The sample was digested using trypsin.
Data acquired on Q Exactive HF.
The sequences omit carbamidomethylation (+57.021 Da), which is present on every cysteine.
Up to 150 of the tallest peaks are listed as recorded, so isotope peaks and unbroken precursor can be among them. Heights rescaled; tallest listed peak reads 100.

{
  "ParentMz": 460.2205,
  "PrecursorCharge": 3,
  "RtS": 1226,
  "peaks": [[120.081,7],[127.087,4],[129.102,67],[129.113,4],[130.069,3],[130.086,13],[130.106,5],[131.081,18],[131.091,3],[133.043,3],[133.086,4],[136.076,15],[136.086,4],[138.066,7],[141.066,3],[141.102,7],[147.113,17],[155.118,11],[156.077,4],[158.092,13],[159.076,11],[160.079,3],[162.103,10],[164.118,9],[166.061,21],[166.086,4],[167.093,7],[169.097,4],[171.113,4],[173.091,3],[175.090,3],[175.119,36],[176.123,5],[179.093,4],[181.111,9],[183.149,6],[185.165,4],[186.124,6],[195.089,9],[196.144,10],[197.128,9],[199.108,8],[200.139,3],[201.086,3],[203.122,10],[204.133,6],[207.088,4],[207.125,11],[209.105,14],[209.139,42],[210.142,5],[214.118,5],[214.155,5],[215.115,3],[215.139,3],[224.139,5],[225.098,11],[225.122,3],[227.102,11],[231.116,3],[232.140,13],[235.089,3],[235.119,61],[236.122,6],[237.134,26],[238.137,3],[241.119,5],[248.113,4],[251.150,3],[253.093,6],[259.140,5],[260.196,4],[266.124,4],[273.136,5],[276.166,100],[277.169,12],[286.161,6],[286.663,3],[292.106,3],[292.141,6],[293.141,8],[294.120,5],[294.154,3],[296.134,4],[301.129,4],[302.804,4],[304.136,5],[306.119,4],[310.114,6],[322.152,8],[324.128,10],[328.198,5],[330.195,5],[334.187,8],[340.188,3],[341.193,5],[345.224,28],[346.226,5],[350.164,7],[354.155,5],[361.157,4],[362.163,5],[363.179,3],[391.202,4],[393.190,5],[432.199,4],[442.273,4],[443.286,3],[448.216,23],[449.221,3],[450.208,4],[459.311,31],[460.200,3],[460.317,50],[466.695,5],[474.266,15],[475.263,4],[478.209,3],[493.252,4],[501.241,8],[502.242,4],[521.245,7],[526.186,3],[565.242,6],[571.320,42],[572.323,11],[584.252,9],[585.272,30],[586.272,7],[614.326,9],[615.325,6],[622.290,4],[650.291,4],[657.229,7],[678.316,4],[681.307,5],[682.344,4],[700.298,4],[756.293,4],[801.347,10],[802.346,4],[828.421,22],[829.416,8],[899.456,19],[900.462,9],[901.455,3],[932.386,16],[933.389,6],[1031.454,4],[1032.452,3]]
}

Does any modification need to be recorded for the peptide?
None to report.

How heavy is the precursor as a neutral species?
Computed: 1377.640 Da. Method: (m/z − 1.00728) × 3.

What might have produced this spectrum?
IPHVMTDHGDTR [confident]

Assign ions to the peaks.
129.113 = imm R | 158.092 = y1-17 | 175.119 = y1 | 176.123 = y1 13C | 183.149 = a2 | 224.139 = b4^2 | 259.140 = y2-17 | 276.166 = y2 | 277.169 = y2 13C | 293.141 = y5^2 | 310.114 = internal DHG | 330.195 = b3-18 | 334.187 = internal PHV | 448.216 = y4 | 449.221 = y4 13C | 466.695 = y8^2 | 585.272 = y5 | 586.272 = y5 13C | 700.298 = y6 | 801.347 = y7 | 802.346 = y7 13C | 932.386 = y8 | 933.389 = y8 13C | 1031.454 = y9 | 1032.452 = y9 13C
Probably mixed in: GTPSHAGAEPELGR (3+, m/z 460.23): 159.076 = b2 | 232.140 = y2 | 345.224 = y3 | 474.266 = y4 | 571.320 = y5 | 828.421 = y8 | 899.456 = y9